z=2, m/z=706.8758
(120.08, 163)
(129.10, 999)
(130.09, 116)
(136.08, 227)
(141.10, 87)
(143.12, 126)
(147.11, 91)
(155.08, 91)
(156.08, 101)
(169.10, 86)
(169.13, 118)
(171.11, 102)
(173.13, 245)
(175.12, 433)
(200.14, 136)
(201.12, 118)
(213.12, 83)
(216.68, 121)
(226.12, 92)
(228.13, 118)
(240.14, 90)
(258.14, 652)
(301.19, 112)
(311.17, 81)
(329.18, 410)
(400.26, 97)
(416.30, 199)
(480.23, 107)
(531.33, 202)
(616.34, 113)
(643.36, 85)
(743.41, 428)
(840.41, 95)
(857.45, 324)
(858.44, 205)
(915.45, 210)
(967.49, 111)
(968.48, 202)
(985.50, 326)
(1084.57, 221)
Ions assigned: b3 = 258.14, y1 = 175.12, y6 = 743.41, b4 = 329.18, y8 = 985.50, y7 = 857.45, y9 = 1084.57, y4 = 531.33, y8-17 = 968.48, y3 = 416.30, internal-VQ-28 = 200.14, internal-GL-28 = 143.12, internal-VQ = 228.13, a4 = 301.19, y8-18 = 967.49, internal-GL = 171.11, y7-17 = 840.41, b3-18 = 240.14, b4-18 = 311.17
Best hit: SGLAVQNPDDLKR
Assignment confidence: confident
Mods: none | Chemical formula: C59H101N19O21 | Precursor error: -3.5 ppm | Matched intensity: 55%

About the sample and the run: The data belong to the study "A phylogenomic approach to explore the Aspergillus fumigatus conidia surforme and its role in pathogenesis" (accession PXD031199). Experimental condition: material: conidial surface peptides (trypsin shaving); medium: potato dextrose agar. The proteins underwent trypsin digestion. The experiment used Q Exactive HF as its mass spectrometer.